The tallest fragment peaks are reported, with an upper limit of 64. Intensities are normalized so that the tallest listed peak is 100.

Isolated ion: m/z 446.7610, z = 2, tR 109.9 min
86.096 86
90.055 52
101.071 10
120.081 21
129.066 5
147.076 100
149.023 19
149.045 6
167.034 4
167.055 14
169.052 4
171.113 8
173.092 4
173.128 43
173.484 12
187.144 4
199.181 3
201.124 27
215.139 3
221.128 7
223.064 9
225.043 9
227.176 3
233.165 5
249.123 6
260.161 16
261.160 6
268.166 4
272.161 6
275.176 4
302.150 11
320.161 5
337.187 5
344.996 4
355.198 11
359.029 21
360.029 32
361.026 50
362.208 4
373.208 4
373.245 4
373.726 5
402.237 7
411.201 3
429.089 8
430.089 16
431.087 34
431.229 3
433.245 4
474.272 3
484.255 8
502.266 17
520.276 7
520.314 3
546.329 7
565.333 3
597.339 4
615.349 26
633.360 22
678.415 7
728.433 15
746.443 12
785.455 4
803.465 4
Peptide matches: {"SLATFLLGA": "98%"}
Mass error: +1.0 ppm | Explained intensity: 63% | Bond coverage: 7 of 8 | Protein match: Protein-S-isoprenylcysteine O-methyltransferase (ICMT, O60725) | Measured neutral mass: 891.507 Da | Stretches of unproven order: S1-L2
Fragment assignments: y2 147.076; L/I immonium 86.096; y1 90.055; a2 173.128; b2 201.124; b6-H2O 615.349; b6 633.360; F immonium 120.081; b5-H2O 502.266; y3 260.161; b7-H2O 728.433; b7 746.443; b4-H2O 355.198; internal-ATF-H2O 302.150; internal-LG 171.113; internal-TF-CO 221.128; b5 520.276; b3 272.161; internal-TF 249.123; internal-FL 261.160; internal-FL-CO 233.165; internal-ATF 320.161; y2-H2O 129.066; y4 373.245; b4 373.208; b8-H2O 785.455; internal-LATF 433.245; b8 803.465; internal-AT 173.092; internal-TFL 362.208; internal-LL 227.176; y5 520.314; internal-LL-CO 199.181

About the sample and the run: The sample derives from Homo sapiens. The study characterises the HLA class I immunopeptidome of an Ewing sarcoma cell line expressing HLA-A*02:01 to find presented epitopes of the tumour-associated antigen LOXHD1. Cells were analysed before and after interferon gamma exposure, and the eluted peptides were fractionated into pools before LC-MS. No protease was used to prepare these peptides. Fragmentation: HCD; instrument: Orbitrap Fusion.